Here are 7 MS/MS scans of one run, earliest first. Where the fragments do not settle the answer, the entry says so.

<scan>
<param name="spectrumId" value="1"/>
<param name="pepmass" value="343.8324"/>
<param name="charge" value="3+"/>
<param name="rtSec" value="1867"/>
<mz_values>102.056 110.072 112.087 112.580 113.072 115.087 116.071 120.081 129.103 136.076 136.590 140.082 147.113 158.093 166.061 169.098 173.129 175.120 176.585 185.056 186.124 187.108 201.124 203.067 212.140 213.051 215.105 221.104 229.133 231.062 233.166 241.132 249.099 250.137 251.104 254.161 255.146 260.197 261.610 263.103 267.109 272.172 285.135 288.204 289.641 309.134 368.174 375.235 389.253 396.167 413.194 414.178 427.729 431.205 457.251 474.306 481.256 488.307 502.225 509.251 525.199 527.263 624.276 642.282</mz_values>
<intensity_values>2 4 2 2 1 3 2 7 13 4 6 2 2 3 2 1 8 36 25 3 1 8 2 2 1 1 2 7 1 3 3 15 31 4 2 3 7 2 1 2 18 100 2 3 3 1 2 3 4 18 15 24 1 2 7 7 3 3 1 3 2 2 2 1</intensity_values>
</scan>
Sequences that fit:
1. EHFIDDPR as its M+1 isotope (prob. 0.99)
Modified residues: none
Interpreted peaks: y1 175.120, y2 272.172, y2++ 136.590, y4 502.225, b2 267.109, b3 414.178, b4 527.263, y1-NH3 158.093, y2-H2O 254.161, y2-NH3 255.146, b2-H2O 249.099, b3-H2O 396.167, b4-H2O 509.251, b5-H2O 624.276, a1 102.056, internal DD-CO 203.067, internal DD 231.062, internal HF 285.135, immonium H 110.072, immonium R-NH3 112.087, immonium F 120.081

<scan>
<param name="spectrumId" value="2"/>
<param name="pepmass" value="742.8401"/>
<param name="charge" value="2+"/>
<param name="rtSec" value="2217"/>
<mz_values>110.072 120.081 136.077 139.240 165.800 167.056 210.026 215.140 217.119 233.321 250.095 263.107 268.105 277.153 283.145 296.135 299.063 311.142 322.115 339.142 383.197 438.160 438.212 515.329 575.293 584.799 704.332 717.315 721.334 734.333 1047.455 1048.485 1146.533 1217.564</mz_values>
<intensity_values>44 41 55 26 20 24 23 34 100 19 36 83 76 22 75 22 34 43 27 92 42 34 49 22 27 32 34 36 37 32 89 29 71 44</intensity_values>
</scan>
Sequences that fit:
1. (carb)-SHAVEDVEGSAGQR (prob. 0.40)
Interpreted peaks: y6 575.293, y7 704.332, y10 1047.455, y11 1146.533, y12 1217.564, b2 268.105, b3 339.142, b4 438.212, b2-H2O 250.095, a3 311.142, precursor-NH3++ 734.333, immonium H 110.072

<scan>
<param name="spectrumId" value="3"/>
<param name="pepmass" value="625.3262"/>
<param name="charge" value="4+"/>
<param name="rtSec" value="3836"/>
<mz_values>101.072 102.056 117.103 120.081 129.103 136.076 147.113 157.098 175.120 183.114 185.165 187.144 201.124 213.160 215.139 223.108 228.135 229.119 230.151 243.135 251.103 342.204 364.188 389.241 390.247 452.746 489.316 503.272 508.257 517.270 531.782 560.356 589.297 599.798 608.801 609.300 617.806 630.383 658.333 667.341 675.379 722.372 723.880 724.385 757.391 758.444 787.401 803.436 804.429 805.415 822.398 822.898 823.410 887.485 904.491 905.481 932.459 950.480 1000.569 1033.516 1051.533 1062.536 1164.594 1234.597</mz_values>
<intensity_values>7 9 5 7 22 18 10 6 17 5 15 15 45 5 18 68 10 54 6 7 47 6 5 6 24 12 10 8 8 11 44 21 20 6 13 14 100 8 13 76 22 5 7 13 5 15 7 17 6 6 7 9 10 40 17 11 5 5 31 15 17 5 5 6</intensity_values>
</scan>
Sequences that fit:
1. VELTKDYTTIVGDGTTQDAVSKR as its M+1 isotope (prob. 0.99)
Modified residues: none
From protein: RuBisCO large subunit-binding protein subunit beta, chloroplastic (AXG93_3040s1370, A0A176VZV5)
Interpreted peaks: y1 175.120, y3 390.247, y4 489.316, y5 560.356, y6 675.379, y7 803.436, y8 904.491, y8++ 452.746, y9++ 503.272, y10++ 531.782, y11++ 589.297, y12 1234.597, y12++ 617.806, y13++ 667.341, y14++ 723.880, b2 229.119, b3 342.204, b8 950.480, b9 1051.533, y12-H2O++ 608.801, y12-NH3++ 609.300, y13-H2O++ 658.333, b8-H2O 932.459, b9-H2O 1033.516, b9-H2O++ 517.270, a2 201.124, internal VG-CO 129.103, internal VG 157.098, internal IV-CO 185.165, internal LT-CO 187.144, internal IV 213.160, internal LT 215.139, internal TK 230.151, internal EL 243.135, immonium Q 101.072, immonium E 102.056, immonium Y 136.076, y14++ isotope 724.385

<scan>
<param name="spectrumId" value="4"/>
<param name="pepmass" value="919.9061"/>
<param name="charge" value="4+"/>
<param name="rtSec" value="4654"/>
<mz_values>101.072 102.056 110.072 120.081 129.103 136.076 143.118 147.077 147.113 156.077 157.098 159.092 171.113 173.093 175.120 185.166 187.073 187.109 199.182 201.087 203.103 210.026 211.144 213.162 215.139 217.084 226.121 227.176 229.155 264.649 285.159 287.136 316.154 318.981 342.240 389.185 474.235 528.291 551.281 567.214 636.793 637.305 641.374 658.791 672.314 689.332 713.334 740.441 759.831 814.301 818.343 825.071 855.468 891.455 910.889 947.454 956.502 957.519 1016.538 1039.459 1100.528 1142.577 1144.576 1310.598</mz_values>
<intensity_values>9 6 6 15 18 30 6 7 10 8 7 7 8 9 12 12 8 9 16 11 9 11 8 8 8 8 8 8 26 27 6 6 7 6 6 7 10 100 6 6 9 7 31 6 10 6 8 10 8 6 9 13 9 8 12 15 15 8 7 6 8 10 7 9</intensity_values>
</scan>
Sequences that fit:
1. LGSASMSGIDHMNC(cam)AGYQGGN(deam)FNYGETDVIPQQR as its M+1 isotope (prob. 0.15)
2. LGSASMSGIDHMN(deam)C(cam)AGYQGGNFNYGETDVIPQQR as its M+1 isotope (prob. 0.15)
3. LGSASMSGIDHMNC(cam)AGYQGGNFN(deam)YGETDVIPQQR as its M+1 isotope (prob. 0.15)
4. LGSASMSGIDHMNC(cam)AGYQGGNFNYGETDVIPQQR as its M+2 isotope (prob. 0.10)
The 1 Da shift has two readings: isotope or deamidation.
Interpreted peaks, assuming the first: y1 175.120, y4 528.291, y4++ 264.649, y5 641.374, y6 740.441, y7 855.468, y8 956.502, y10 1142.577, b2 171.113, a2 143.118, internal MSGI 389.185, immonium Q 101.072, immonium E 102.056, immonium H 110.072, immonium F 120.081, immonium Y 136.076

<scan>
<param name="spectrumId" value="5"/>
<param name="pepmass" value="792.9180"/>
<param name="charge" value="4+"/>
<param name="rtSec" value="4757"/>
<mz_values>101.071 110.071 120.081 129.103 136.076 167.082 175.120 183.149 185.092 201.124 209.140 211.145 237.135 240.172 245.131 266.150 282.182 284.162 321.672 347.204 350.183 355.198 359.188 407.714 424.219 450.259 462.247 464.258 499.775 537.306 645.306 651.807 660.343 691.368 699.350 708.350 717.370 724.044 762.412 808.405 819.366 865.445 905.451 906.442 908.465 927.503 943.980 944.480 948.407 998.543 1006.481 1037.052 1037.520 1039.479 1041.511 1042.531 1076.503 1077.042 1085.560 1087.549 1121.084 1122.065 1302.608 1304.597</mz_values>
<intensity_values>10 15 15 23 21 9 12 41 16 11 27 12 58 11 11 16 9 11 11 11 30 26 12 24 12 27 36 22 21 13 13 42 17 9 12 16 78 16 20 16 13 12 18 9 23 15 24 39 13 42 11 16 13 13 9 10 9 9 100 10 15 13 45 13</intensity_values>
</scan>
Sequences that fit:
1. HVPGAPTGPIAPSVASLSLLPEKESSGGGNANR as its M+1 isotope (prob. 0.99)
Modified residues: none
From protein: C3H1-type domain-containing protein (AXG93_1998s1290, A0A176VLQ4)
Interpreted peaks: y1 175.120, y7 645.306, y9 819.366, y10 948.407, y11 1076.503, y13 1302.608, y13++ 651.807, y14++ 708.350, y16++ 808.405, y18++ 908.465, y19++ 943.980, y22++ 1085.560, y22+++ 724.044, y23++ 1121.084, b2 237.135, b5 462.247, b7 660.343, b8 717.370, b8++ 359.188, b9++ 407.714, b10 927.503, b10++ 464.258, b11 998.543, b11++ 499.775, y22-NH3++ 1077.042, b7-H2O++ 321.672, b8-H2O 699.350, b8-H2O++ 350.183, a2 209.140, internal PS-H2O 167.082, internal PI-CO 183.149, internal PS 185.092, internal SL 201.124, internal PI 211.145, internal PSV-H2O 266.150, internal PIA 282.182, internal PSV 284.162, internal PEK 355.198, internal PGAPT 424.219, internal PTGPIA 537.306, immonium H 110.071, y19++ isotope 944.480

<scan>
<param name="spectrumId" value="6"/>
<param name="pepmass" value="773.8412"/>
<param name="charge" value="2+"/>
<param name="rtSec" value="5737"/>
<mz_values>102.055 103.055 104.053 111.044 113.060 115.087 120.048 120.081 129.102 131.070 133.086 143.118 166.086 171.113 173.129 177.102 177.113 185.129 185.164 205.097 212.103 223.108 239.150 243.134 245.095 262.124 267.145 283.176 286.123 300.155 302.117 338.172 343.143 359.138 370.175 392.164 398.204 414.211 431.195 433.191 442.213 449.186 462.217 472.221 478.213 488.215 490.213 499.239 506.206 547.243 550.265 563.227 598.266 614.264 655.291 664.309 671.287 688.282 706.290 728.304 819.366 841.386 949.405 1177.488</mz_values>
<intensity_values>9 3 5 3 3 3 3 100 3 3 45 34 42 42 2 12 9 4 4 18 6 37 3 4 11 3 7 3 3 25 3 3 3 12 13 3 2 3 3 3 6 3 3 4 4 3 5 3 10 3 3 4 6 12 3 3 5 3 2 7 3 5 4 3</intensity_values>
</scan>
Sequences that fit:
1. GLEMGSMLGGPM(ox)FGF (prob. 0.99)
Modified residues: oxidation on M12
Termini: one end was not made by the enzyme
Interpreted peaks: y1 166.086, y2 223.108, y3 370.175, y5 614.264, y6 671.287, y7 728.304, y8 841.386, b2 171.113, b3 300.155, b4 431.195, b5 488.215, b7 706.290, b8 819.366, b12 1177.488, y2-H2O 205.097, y5-CH4SO 550.265, y7-CH4SO 664.309, b7-H2O 688.282, a2 143.118, internal GGP 212.103, internal LE 243.134, internal PM(ox) 245.095, internal GPM(ox) 302.117, internal GGPM(ox) 359.138, internal PM(ox)F 392.164, internal GPM(ox)F 449.186, immonium E 102.055, immonium M 104.053, immonium F 120.081

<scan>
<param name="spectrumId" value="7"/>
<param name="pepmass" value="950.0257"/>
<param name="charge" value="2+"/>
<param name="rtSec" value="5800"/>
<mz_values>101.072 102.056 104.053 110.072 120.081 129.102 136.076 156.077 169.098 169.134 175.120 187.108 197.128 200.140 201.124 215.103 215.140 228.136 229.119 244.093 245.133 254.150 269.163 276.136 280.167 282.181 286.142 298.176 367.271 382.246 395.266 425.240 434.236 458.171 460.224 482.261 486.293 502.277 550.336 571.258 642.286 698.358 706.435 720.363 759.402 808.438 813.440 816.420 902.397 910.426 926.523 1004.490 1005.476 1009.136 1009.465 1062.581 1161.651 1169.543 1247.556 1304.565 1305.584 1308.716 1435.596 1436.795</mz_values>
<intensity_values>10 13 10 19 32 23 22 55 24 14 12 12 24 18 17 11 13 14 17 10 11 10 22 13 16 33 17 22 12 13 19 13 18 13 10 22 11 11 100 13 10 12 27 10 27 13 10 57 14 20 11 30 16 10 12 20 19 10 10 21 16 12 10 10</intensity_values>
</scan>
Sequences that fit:
1. LTTFGAFVDLQGVPALIH (prob. 0.99)
Modified residues: none
From protein: S1 motif domain-containing protein (MARPO_0023s0130, A0A2R6XCJ2)
Termini: one end was not made by the enzyme
Interpreted peaks: y1 156.077, y2 269.163, y3 382.246, y5 550.336, y7 706.435, y10 1062.581, y11 1161.651, y12 1308.716, y14 1436.795, b2 215.140, b2-H2O 197.128, b3-H2O 298.176, b7-H2O 720.363, internal GVP 254.150, internal FGA 276.136, internal PAL 282.181, internal PALI 395.266, immonium Q 101.072, immonium H 110.072, immonium F 120.081

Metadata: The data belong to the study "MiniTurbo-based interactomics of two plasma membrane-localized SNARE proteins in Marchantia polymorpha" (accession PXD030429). The sample derives from Marchantia polymorpha. The protease used was trypsin. Acquisition details: instrument Q Exactive, fragmentation HCD.